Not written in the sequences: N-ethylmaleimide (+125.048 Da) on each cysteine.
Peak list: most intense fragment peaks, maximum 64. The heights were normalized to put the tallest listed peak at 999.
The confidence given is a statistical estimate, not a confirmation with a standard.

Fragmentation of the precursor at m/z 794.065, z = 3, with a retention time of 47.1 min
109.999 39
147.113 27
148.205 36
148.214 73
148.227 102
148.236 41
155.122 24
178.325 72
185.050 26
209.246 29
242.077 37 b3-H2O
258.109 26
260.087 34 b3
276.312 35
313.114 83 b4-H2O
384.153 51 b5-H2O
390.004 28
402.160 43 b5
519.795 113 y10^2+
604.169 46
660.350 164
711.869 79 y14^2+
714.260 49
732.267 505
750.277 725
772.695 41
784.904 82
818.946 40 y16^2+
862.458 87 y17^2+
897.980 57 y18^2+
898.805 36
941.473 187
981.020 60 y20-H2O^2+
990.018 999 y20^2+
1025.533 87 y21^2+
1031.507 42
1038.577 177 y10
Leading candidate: DGSAAPSASTLTPAN(deam)GLGPNARPTR
Certainty: 90%
Modifications: deamidation on N15
Elemental formula: C98H162N32O37
Calculated monoisotopic mass: 2379.1779 Da
Order taken from the database: D1-S3, P6-S7, T10-L11, T12-N15, G16-R25

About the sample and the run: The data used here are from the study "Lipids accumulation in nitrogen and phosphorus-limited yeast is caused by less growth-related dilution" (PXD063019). Species in the dataset: Yarrowia lipolytica and Rhodotorula toruloides. Sample details: strain: IFO0880; material: cells; method: label-free data-dependent acquisition, Orbitrap Fusion Lumos. Protease used: trypsin. How were the ions fragmented? By HCD.